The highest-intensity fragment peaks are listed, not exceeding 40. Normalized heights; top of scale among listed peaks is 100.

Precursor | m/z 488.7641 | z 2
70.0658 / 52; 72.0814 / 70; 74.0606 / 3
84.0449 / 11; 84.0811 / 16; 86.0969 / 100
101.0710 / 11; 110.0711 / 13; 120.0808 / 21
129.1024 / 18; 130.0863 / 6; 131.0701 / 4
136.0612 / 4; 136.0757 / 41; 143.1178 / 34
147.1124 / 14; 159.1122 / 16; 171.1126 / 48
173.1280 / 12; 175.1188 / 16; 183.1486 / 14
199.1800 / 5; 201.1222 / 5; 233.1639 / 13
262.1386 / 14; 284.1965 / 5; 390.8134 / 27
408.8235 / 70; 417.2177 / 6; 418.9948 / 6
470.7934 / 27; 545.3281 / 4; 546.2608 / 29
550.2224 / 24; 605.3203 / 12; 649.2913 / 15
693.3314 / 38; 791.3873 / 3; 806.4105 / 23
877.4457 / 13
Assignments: y1 +R 175.1188, y3 +NQ 417.2177, y4 +E 546.2608, y5 +F 693.3314, y6 +L 806.4105, y7 +A 877.4457, b2 +VA 171.1126, b3 +L 284.1965, a2 143.1178, immonium V 72.0814, immonium E-H2O 84.0449, immonium L/I 86.0969, immonium Q 101.0710, immonium F 120.0808
Top candidate: VALFENQR (confidence 99%)
Modifications: none | Elemental formula: C43H69N13O13 | Theoretical neutral mass: 975.5138 Da | Precursor mass error: -0.1 ppm | Protein match: Peroxisomal membrane protein PEX31 (PEX31, P53203) | Order not fixed by the main ion series: N6-Q7

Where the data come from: Origin (species): Saccharomyces cerevisiae. The study tests whether N-terminal acetyltransferases NatA, NatB and NatC bind translating ribosomes that make specific sets of proteins, especially mitochondrial precursors for NatC. Protein A-tagged catalytic subunits (Ard1p, Nat3p, Mak3p) were immunoprecipitated by selective translating ribosome affinity purification, with an untagged strain as control. Co-purified proteins were identified by label-free LC-MS/MS in two independent experiments. Sample details: strain: BY4741; material: cells; genotype: ARD1-protein A tagged; treatment: bait Ard1p (NatA); extract: IgG affinity purification of translating ribosomes (sel-TRAP). The protease used was trypsin. Precursors were fragmented using HCD; instrument: Q Exactive.